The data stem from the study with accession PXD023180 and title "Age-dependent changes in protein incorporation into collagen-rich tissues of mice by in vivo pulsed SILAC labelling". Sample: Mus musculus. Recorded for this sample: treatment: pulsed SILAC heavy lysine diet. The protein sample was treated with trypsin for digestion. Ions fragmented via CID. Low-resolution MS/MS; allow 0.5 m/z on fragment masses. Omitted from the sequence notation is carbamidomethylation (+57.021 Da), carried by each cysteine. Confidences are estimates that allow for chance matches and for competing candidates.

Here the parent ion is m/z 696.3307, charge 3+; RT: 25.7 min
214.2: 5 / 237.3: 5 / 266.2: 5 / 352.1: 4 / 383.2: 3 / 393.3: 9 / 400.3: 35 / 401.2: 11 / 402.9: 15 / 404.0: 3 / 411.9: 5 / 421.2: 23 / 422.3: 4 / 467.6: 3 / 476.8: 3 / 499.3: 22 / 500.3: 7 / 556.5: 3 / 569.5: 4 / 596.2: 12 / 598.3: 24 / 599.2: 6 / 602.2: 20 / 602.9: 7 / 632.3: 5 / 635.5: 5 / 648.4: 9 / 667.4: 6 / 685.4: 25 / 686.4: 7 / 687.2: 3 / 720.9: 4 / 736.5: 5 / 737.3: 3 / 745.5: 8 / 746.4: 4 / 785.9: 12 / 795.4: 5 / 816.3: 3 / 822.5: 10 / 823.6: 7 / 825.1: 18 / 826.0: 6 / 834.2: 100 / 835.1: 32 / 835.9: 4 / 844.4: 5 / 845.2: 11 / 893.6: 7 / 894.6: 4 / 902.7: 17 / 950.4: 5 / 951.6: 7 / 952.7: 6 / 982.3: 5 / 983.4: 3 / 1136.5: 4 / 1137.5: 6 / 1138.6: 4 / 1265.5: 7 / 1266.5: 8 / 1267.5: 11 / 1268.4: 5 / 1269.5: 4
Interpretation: SPVHPESSEGEEHSVVPQR [secure]
Modifications: none
Calculated mass: 2085.9716 Da
From protein: Filaggrin-2 (Flg2, Q2VIS4)
Species: Mus musculus
Order not shown by the fragments: S1-V3, P5-E6, G10-E11, P17-R19
What each peak is:
214.2: 5 (unknown) / 237.3: 5 (unknown) / 266.2: 5 (b3-18) / 352.1: 4 (unknown) / 383.2: 3 (unknown) / 393.3: 9 (a4) / 400.3: 35 (y3) / 401.2: 11 (y3 M+1) / 402.9: 15 (unknown) / 404.0: 3 (unknown) / 411.9: 5 (unknown) / 421.2: 23 (b4) / 422.3: 4 (b4 M+1) / 467.6: 3 (unknown) / 476.8: 3 (unknown) / 499.3: 22 (y4) / 500.3: 7 (unknown) / 556.5: 3 (unknown) / 569.5: 4 (y10^2) / 596.2: 12 (unknown) / 598.3: 24 (y5) / 599.2: 6 (y5 M+1) / 602.2: 20 (y16^3) / 602.9: 7 (unknown) / 632.3: 5 (unknown) / 635.5: 5 (unknown) / 648.4: 9 (unknown) / 667.4: 6 (unknown) / 685.4: 25 (y6) / 686.4: 7 (y6 M+1) / 687.2: 3 (unknown) / 720.9: 4 (y13^2) / 736.5: 5 (unknown) / 737.3: 3 (unknown) / 745.5: 8 (b14^2) / 746.4: 4 (unknown) / 785.9: 12 (unknown) / 795.4: 5 (unknown) / 816.3: 3 (unknown) / 822.5: 10 (y7) / 823.6: 7 (y7 M+1) / 825.1: 18 (y15-18^2) / 826.0: 6 (unknown) / 834.2: 100 (y15^2) / 835.1: 32 (unknown) / 835.9: 4 (unknown) / 844.4: 5 (b16^2) / 845.2: 11 (unknown) / 893.6: 7 (unknown) / 894.6: 4 (unknown) / 902.7: 17 (y16^2) / 950.4: 5 (b9) / 951.6: 7 (y8) / 952.7: 6 (unknown) / 982.3: 5 (unknown) / 983.4: 3 (unknown) / 1136.5: 4 (b11) / 1137.5: 6 (y10) / 1138.6: 4 (y10 M+1) / 1265.5: 7 (b12) / 1266.5: 8 (y11) / 1267.5: 11 (unknown) / 1268.4: 5 (unknown) / 1269.5: 4 (unknown)